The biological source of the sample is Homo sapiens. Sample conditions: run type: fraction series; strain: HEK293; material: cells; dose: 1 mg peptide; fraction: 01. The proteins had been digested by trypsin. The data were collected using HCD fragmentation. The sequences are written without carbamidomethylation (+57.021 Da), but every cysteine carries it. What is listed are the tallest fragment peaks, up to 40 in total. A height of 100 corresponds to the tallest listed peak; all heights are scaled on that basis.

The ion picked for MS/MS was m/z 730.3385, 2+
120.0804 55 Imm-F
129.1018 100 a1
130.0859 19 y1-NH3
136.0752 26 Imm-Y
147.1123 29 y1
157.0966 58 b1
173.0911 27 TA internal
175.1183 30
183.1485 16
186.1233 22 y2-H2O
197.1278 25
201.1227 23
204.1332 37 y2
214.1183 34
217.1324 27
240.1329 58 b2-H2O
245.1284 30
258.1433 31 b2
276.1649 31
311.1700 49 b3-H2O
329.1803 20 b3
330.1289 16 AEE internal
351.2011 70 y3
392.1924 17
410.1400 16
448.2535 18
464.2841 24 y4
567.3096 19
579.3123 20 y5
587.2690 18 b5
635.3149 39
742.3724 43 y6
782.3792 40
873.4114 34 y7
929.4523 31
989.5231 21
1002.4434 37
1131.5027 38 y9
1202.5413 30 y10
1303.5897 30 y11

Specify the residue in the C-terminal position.
Lysine, symbol K.

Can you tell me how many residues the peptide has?
It contains 12 residues.

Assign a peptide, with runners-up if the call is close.
(+43.01)-ITAEEMYDIFGK
Match confidence: confident
Could also be: -

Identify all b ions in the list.
b1, b2, b3 and b5.

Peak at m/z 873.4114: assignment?
Identity of m/z 873.4114: y7 - the last 7 residues (MYDIFGK), charge 1+.

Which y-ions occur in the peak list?
y1, y2, y3, y4, y5, y6, y7, y9, y10 and y11.